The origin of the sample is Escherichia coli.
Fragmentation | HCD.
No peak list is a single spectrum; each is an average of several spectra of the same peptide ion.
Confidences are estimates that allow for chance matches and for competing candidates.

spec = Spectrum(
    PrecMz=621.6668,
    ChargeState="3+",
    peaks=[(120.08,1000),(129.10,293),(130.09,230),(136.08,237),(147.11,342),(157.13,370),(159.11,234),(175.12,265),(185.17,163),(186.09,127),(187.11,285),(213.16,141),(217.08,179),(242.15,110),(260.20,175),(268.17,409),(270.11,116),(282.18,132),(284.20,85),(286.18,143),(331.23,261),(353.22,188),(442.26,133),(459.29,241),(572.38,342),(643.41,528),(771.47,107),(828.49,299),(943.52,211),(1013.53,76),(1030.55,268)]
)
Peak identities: y1 +K = 147.11, y2 +L = 260.20, y3 +A = 331.23, y4 +Q = 459.29, y5 +L = 572.38, y6 +A = 643.41, y7 +Q = 771.47, y8 +G = 828.49, y9 +D = 943.52, y10 +S = 1030.55, b2 +VS = 187.11, b3 +V = 286.18, y1-H2O = 129.10, y1-NH3 = 130.09, y4-NH3 = 442.26, y10-NH3 = 1013.53, b3-H2O = 268.17, a2 = 159.11, int. VL-CO = 185.17, int. GQ = 186.09, int. VL = 213.16, int. SE = 217.08, int. LQ = 242.15, int. VLA = 284.20, F immonium = 120.08
Ranked matches:
- VSVLASEFSDGQALQALK | almost certain, 99%
Calculated monoisotopic mass: 1861.9785 Da
Explained intensity: 83%
Cleavages seen: 12 of 17
Source protein: Bifunctional aldehyde-alcohol dehydrogenase AdhE (adhE, P0A9Q7)